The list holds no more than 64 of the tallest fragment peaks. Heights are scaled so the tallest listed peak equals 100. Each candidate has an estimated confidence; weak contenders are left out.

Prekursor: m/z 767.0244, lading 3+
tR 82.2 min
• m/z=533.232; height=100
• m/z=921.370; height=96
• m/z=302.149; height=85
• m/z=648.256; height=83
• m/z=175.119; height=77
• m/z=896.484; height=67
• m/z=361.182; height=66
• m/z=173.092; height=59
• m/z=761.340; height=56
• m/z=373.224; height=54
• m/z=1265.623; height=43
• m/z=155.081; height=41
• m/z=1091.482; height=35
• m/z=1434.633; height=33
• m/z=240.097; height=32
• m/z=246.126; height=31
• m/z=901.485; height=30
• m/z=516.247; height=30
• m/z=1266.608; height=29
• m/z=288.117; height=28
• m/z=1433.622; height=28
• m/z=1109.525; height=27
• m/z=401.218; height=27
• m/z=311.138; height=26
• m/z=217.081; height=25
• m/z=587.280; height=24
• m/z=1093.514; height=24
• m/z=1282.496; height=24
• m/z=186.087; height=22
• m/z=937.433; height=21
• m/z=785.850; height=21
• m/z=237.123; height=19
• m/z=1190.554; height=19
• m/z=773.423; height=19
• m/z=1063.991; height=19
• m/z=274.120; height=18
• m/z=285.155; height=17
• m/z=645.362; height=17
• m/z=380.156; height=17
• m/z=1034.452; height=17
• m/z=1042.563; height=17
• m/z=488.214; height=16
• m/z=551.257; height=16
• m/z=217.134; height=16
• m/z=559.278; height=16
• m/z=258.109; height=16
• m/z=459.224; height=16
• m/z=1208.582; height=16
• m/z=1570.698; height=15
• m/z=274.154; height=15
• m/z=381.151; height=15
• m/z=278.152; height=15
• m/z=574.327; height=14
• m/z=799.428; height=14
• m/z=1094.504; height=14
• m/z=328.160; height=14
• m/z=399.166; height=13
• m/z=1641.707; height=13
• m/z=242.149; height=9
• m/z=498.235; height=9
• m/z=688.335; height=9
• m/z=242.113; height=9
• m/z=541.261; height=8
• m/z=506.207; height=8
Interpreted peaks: y1 = 175.119, y3 = 361.182, y5 = 533.232, y6 = 648.256, y7 = 761.340, y8 = 921.370, y9 = 1034.452, y10 = 1091.482, y11 = 1190.554, y14 = 1433.622, y15 = 1570.698, y15^2+ = 785.850, y16 = 1641.707, y21^2+ = 1063.991, b2 = 173.092, b6 = 559.278, b12 = 1109.525, b13 = 1208.582, b14 = 1265.623, b2-H2O = 155.081, b3-H2O = 242.113, b6-H2O = 541.261, int SE = 217.081, int IC[+57.0215]-CO = 246.126, int IC[+57.0215] = 274.120, int ASE = 288.117, int HGAD = 381.151, y14 iso1 = 1434.633
Leading candidate: TASEAVVAHGADVGIC[+57.0215]LDGDADR (0.99)
Formula: C93H151N29O37S
Calculated monoisotopic mass: 2298.0546 Da
Precursor error: -1.4 ppm
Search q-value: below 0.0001
Observed mass: 2298.051 Da
Residues the ladder does not order: T1-A2, S3-V6, G10-D12, G19-D20, A21-D22

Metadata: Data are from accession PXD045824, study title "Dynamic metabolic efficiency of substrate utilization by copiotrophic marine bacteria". Species listed for the study: Alteromonas macleodii and Ruegeria pomeroyi DSS-3. Sample details: strain: DSS-3; material: cells; medium: acetate. The protein sample was treated with trypsin for digestion. Instrument used: Orbitrap Fusion.